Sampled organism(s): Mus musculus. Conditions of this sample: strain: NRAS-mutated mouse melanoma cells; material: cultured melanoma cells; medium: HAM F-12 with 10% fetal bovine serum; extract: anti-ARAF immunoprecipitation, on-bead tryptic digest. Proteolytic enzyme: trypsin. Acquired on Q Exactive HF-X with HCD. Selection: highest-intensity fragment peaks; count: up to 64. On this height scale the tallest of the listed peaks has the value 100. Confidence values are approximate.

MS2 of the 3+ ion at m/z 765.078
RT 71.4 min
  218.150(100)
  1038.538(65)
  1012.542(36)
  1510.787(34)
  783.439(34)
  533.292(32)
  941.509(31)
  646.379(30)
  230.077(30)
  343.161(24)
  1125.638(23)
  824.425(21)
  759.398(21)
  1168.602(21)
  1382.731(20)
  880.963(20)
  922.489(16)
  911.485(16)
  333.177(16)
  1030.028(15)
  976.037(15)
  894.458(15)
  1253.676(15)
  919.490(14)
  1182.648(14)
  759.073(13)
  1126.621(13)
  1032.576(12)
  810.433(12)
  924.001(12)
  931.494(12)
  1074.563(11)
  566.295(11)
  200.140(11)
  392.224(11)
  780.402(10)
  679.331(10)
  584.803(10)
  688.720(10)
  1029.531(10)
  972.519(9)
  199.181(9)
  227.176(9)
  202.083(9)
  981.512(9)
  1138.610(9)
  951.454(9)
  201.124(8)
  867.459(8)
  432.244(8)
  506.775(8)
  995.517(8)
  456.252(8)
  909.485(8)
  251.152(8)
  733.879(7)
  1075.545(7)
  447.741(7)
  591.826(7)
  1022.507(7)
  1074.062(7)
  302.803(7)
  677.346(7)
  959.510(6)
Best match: NDLLTRLDALGAEQHLTVDAK
Estimated confidence: 0.99
Mods: none; Monoisotopic mass: 2292.2074 Da; Bonds covered: 16 of 20; Source protein: ADP-sugar pyrophosphatase (Nudt5, Q9JKX6)
Fragment assignments: 218.150 y2; 1038.538 b19++; 1012.542 b9; 1510.787 b14; 783.439 y7; 533.292 y5; 941.509 b8; 646.379 y6; 230.077 b2; 343.161 b3; 1125.638 b10; 824.425 b15++; 759.398 precursor-NH3+++; 1168.602 y11; 1382.731 b13; 880.963 b16++; 922.489 b17-H2O++; 911.485 y8; 333.177 y3; 1030.028 b19-NH3++; 976.037 y18++; 894.458 y8-NH3; 1253.676 b12; 919.490 y17++; 1182.648 b11; 759.073 precursor-H2O+++; 1032.576 y19++; 931.494 b17++; 1074.563 b20++ isotope; 200.140 y2-H2O; 392.224 y7++; 584.803 y11++; 688.720 y19+++; 1029.531 b19-H2O++; 972.519 b18-NH3++; 199.181 internal LL-CO; 227.176 internal LL; 202.083 a2; 201.124 y2-NH3; 432.244 y4; 506.775 b9++; 995.517 b9-NH3; 456.252 b4; 251.152 internal HL; 447.741 y8-NH3++; 591.826 b11++; 1074.062 b20++